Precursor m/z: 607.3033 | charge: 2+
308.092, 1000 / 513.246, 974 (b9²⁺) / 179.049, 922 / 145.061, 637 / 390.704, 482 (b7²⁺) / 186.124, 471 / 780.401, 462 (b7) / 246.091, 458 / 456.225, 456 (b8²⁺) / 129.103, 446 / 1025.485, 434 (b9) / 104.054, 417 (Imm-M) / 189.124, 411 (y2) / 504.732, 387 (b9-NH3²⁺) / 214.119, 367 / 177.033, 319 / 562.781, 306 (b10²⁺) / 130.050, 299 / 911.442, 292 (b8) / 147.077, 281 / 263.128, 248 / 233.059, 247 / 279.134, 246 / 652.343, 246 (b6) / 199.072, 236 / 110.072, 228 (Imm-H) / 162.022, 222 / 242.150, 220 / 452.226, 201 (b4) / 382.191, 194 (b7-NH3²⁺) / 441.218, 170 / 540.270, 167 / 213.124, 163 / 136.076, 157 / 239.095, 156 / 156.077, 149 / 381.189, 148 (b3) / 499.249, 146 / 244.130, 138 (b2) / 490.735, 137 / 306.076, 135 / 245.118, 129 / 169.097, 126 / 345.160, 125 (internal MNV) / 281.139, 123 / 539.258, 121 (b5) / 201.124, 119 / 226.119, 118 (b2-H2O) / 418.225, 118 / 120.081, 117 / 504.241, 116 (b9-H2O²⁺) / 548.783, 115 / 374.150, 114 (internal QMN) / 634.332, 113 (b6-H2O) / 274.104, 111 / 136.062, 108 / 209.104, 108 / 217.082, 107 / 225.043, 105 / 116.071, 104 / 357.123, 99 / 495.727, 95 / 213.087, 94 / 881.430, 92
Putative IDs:
1. KDHASIQMNVA: firm
Elemental formula: C50H84N16O17S; Theoretical neutral mass: 1212.5921 Da; Mass error: -0.0 ppm; Bond coverage: 9 of 10; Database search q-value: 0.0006

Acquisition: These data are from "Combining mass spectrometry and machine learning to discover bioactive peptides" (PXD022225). The specimen is from Mus musculus. Proteolytic digestion was not part of the sample preparation. Fragmentation mode: HCD.